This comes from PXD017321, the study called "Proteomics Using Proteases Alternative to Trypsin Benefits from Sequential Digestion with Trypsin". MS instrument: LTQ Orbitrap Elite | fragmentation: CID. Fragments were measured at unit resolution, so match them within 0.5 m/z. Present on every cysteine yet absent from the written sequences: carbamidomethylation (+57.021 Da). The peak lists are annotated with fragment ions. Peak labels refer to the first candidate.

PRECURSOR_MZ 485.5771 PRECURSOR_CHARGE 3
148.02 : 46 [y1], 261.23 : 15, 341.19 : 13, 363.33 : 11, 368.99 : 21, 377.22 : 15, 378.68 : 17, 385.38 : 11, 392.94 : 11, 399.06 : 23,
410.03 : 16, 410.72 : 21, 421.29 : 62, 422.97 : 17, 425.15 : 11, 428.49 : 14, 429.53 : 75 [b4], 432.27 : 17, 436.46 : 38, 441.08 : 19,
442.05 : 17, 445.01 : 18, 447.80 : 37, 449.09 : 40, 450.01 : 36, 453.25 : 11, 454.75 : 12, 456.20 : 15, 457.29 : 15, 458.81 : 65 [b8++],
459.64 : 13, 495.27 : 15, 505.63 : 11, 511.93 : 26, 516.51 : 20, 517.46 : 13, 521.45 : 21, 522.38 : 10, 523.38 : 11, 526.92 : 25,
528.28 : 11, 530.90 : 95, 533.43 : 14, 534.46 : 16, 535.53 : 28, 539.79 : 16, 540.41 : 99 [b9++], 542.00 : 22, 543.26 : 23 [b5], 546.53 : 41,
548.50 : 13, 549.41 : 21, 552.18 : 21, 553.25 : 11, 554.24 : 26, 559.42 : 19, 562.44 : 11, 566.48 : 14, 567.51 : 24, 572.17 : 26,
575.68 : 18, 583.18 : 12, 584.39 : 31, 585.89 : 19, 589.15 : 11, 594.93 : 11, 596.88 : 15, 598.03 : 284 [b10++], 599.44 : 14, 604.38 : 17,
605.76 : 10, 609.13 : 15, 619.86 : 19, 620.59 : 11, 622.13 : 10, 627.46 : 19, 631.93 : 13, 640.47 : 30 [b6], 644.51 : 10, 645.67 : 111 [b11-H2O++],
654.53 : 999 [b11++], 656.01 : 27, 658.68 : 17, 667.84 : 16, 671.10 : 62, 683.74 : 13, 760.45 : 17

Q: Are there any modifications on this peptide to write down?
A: No modifications to list.

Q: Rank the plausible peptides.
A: DKKGNPIYYDLE
How sure: 0.99
Other contenders: none close

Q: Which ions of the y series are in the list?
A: y1.